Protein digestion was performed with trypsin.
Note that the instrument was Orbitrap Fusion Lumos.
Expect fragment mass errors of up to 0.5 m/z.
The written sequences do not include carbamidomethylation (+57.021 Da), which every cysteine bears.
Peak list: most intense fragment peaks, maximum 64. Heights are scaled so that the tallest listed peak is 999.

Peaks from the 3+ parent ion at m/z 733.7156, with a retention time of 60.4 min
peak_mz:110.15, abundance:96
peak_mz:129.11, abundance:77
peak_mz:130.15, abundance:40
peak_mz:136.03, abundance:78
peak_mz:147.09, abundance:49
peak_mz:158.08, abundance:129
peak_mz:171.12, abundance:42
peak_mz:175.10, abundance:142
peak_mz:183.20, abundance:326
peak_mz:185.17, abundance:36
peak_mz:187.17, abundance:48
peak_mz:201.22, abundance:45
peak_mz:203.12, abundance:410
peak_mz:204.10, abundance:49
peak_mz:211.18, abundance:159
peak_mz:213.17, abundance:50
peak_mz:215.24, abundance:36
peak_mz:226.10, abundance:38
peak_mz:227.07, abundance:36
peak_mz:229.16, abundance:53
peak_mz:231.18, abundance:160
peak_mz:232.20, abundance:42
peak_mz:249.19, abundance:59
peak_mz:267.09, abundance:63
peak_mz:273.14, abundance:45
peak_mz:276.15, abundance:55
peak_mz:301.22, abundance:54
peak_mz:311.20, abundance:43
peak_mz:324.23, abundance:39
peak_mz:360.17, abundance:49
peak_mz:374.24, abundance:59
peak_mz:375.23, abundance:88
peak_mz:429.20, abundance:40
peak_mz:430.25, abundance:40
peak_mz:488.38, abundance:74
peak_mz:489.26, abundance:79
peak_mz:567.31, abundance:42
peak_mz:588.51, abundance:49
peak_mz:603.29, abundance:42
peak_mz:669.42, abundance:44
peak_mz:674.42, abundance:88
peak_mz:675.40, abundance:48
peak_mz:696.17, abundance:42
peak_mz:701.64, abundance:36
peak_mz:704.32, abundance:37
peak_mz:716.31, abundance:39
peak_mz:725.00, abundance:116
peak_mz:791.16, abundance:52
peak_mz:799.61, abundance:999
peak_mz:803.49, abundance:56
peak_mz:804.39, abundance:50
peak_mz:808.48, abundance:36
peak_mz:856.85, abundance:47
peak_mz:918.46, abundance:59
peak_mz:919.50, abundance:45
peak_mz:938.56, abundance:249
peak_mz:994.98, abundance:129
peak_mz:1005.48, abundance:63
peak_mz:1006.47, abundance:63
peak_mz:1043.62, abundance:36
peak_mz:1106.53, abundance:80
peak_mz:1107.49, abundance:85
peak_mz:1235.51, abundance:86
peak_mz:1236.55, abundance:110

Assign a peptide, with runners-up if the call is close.
IPIYDPGRPLVNCTASAAQR, high

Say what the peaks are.
* 175.10 = y1
* 374.24 = y3
* 603.29 = y6
* 704.32 = y7
* 799.61 = y15(2+)
* 938.56 = y17(2+)
* 994.98 = y18(2+)
* 1043.62 = y19(2+)
* 211.18 = b2
* 324.23 = b3
* 158.08 = y1-NH3
* 183.20 = a2
* 136.03 = immonium Y

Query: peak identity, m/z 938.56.
m/z 938.56 corresponds to y17(2+), i.e. the last 17 residues (YDPGRPLVNCTASAAQR), charge 2+.

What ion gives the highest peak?
The m/z 799.61 peak is y15(2+), meaning the last 15 residues (PGRPLVNCTASAAQR), charge 2+.

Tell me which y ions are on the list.
y1, y3, y6, y7, y15, y17, y18 and y19.